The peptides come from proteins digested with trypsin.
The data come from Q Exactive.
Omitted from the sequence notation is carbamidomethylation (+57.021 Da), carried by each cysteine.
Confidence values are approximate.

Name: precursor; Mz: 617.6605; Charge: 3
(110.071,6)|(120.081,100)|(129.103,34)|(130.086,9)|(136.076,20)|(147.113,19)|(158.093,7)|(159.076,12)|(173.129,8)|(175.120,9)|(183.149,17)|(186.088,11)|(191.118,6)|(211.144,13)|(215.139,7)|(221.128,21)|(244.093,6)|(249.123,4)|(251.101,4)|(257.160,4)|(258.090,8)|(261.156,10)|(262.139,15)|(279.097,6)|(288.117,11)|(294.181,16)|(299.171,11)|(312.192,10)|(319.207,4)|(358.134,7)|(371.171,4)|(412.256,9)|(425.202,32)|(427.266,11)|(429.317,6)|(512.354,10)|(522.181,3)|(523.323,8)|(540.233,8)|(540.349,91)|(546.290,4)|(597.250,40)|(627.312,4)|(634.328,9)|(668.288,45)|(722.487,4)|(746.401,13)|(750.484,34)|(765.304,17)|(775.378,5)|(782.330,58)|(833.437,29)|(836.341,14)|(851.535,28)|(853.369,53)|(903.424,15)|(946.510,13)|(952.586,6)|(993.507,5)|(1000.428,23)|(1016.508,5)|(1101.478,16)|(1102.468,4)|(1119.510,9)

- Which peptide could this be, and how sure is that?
  KQGLLPLTFANAGDYDK (near certain)

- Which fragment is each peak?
  b(2)-H2O^2+ = 120.081 | y(1)-H2O = 129.103 | y(1)-NH3 = 130.086 | imm Y = 136.076 | y(1) = 147.113 | internal-QG-CO = 158.093 | internal-LP-CO = 183.149 | internal-QG = 186.088 | internal-LP = 211.144 | internal-LT = 215.139 | internal-TF-CO = 221.128 | internal-AGD = 244.093 | internal-TF = 249.123 | internal-DY-CO = 251.101 | b(2) = 257.160 | y(2) = 262.139 | internal-DY = 279.097 | internal-PLT-H2O = 294.181 | internal-QGL = 299.171 | internal-PLT = 312.192 | b(6)^2+ = 319.207 | internal-NAGD = 358.134 | internal-QGLL = 412.256 | y(3) = 425.202 | b(4) = 427.266 | a(5) = 512.354 | b(5)-NH3 = 523.323 | y(4) = 540.233 | b(5) = 540.349 | y(5) = 597.250 | y(6) = 668.288 | a(7) = 722.487 | b(7) = 750.484 | y(7)-NH3 = 765.304 | y(7) = 782.330 | y(8)-NH3 = 836.341 | b(8) = 851.535 | y(8) = 853.369 | y(9) = 1000.428 | y(10) = 1101.478

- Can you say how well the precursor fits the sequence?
  The calculated m/z is 617.6597, so the error is +1.2 ppm.

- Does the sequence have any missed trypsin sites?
  After K1; 1 in total.